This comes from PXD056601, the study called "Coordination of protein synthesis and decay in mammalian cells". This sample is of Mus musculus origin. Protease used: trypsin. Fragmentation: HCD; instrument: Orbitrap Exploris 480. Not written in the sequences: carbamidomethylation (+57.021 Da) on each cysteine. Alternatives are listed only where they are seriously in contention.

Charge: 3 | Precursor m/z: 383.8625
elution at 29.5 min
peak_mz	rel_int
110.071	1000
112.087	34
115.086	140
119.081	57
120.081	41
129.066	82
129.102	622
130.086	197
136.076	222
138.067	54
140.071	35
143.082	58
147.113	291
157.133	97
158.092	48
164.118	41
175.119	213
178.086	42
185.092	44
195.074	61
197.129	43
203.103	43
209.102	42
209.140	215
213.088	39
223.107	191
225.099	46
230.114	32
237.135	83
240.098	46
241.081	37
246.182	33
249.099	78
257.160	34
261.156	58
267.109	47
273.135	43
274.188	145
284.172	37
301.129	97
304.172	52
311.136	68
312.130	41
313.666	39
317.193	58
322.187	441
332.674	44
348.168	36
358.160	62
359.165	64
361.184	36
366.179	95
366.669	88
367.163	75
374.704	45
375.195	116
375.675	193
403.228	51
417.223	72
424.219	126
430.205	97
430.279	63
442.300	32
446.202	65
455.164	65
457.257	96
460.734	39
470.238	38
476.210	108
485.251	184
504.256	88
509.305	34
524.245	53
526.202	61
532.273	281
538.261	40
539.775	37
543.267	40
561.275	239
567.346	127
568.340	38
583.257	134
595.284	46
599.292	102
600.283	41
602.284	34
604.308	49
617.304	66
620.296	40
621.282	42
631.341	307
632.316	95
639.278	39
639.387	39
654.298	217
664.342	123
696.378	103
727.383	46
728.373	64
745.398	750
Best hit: AASSHEHIAAR, probability 0.99
Elemental formula: C47H76N18O16
Backbone bonds with an ion: 9 of 10
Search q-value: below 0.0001
From protein: Dermatan-sulfate epimerase (Dse, Q8BLI4)
Protein positions: 60-70
Measured neutral mass: 1148.566 Da
Order not fixed by the main ion series: none
Fragment assignments: 110.07 (immonium H), 112.09 (immonium R-NH3), 115.09 (a2), 143.08 (b2), 158.09 (y1-NH3), 175.12 (y1), 230.11 (b3), 284.17 (y5^2), 312.13 (int(SSH)), 317.19 (y3), 322.19 (int(HIA)), 417.22 (y7^2), 430.28 (y4), 460.73 (y8^2), 504.26 (y9^2), 539.78 (y10^2), 696.38 (y6)